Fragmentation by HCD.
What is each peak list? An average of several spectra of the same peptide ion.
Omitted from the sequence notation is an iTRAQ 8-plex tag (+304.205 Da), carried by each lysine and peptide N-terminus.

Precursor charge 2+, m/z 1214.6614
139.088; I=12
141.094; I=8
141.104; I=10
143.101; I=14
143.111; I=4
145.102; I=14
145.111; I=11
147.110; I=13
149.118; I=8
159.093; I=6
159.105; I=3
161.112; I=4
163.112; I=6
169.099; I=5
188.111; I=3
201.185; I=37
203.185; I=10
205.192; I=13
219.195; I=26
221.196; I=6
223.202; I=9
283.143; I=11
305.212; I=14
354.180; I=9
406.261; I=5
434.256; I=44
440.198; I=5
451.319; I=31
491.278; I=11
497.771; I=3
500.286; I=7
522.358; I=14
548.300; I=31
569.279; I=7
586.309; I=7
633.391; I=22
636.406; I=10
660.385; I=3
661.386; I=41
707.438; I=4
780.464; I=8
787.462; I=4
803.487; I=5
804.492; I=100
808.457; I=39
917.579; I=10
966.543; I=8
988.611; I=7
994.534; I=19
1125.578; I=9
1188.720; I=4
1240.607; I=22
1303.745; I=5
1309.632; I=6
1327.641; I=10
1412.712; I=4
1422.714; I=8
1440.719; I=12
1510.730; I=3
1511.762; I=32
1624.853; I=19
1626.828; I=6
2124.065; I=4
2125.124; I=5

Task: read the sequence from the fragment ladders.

Precursor: m/z 1214.6614; charge: 2+; neutral mass: 2427.308 Da.

With water plus a proton (19.018) as the starting point, the y ladder from the C-terminus reads:
y1 451.319: +432.301 = K(+304.21)
y2 522.358: +71.039 = A
y3 636.406: +114.048 = N
y4 707.438: +71.032 = A
y5 804.492: +97.054 = P
y6 917.579: +113.087 = L/I
y7 988.611: +71.032 = A
y9 1188.720: +200.109 = a gap that may be L/I + S, or T + V (this step gives no order)
y10 1303.745: +115.025 = D
The last y ion falls 1124.57 short of MH+, which corresponds to residues left unassigned

b ions, from the N-terminus, starting at a proton (1.007):
b1 434.256: +433.249 = E with the terminal +304.21
b2 491.278: +57.022 = G
b3 548.300: +57.022 = G
b4 661.386: +113.086 = L/I
b5 808.457: +147.071 = F
b6 994.534: +186.077 = W
b7 1125.578: +131.044 = M
b8 1240.607: +115.029 = D
b9 1327.641: +87.034 = S
b10 1440.719: +113.078 = L/I
b11 1511.762: +71.043 = A
b12 1624.853: +113.091 = L/I

The peptide comes out as EGGIFWMDSLAIPANAK, calculated mass 2427.308 Da. The ladders do not distinguish L from I.

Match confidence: 0.99
Marked peaks: 451.319 = y1; 522.358 = y2; 636.406 = y3; 707.438 = y4; 804.492 = y5; 917.579 = y6; 988.611 = y7; 1188.720 = y9; 1303.745 = y10; 434.256 = b1; 491.278 = b2; 548.300 = b3; 661.386 = b4; 808.457 = b5; 994.534 = b6; 1125.578 = b7; 1240.607 = b8; 1327.641 = b9; 1440.719 = b10; 1511.762 = b11; 1624.853 = b12; 787.462 = y5-NH3; 1309.632 = b9-H2O; 1422.714 = b10-H2O; 406.261 = a1; 633.391 = a4; 780.464 = a5; 966.543 = a6; 1412.712 = a10; 141.104 = internal PA-CO; 169.099 = internal PA; 283.143 = internal PAN; 354.180 = internal PANA; 159.093 = immonium W; 305.212 = cleaved tag